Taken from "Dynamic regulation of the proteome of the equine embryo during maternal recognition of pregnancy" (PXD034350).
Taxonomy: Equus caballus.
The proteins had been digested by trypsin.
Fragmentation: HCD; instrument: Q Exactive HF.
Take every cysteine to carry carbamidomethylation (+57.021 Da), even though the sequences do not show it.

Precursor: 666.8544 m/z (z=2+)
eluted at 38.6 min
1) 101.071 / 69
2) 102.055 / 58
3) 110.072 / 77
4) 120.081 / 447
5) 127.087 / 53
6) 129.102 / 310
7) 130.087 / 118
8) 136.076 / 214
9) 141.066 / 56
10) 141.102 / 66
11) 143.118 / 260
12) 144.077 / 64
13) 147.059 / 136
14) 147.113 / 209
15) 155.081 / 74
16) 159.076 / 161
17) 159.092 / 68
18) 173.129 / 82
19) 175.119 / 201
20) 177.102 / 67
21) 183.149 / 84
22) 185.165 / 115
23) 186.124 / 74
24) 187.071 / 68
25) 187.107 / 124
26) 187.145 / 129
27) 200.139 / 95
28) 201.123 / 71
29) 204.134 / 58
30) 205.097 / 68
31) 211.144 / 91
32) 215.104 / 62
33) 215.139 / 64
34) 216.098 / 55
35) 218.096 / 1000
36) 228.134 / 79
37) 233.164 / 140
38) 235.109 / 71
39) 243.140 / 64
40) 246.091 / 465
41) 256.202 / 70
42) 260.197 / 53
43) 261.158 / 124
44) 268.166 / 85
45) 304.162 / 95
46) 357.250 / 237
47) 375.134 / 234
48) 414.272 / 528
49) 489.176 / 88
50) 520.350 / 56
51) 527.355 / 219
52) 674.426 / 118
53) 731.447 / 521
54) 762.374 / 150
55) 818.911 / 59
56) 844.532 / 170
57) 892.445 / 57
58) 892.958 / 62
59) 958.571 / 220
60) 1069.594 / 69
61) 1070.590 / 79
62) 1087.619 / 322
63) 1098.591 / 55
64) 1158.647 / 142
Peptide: [Carbamyl]-MAENLGFLGPLK
How sure: 75%
Annotated peaks: 218.096 [a2+] | 414.272 [y4+] | 731.447 [y7+] | 246.091 [b2+] | 120.081 [imm. F] | 1087.619 [y10+] | 129.102 [y1-H2O+] | 357.250 [y3+] | 375.134 [b3+] | 958.571 [y9+] | 527.355 [y5+] | 147.113 [y1+] | 844.532 [y8+] | 1158.647 [y11+] | 233.164 [FL-CO internal] | 147.059 [a1+] | 261.158 [FL internal] | 130.087 [y1-NH3+] | 674.426 [y6+] | 200.139 [NL-CO internal] | 211.144 [PL internal] | 489.176 [b4+] | 268.166 [LGP internal] | 183.149 [PL-CO internal] | 228.134 [NL internal] | 1070.590 [y10-NH3+] | 155.081 [GP internal] | 1069.594 [y10-H2O+] | 205.097 [GF internal] | 177.102 [GF-CO internal] | 102.055 [imm. E] | 127.087 [GP-CO internal] | 260.197 [y2+]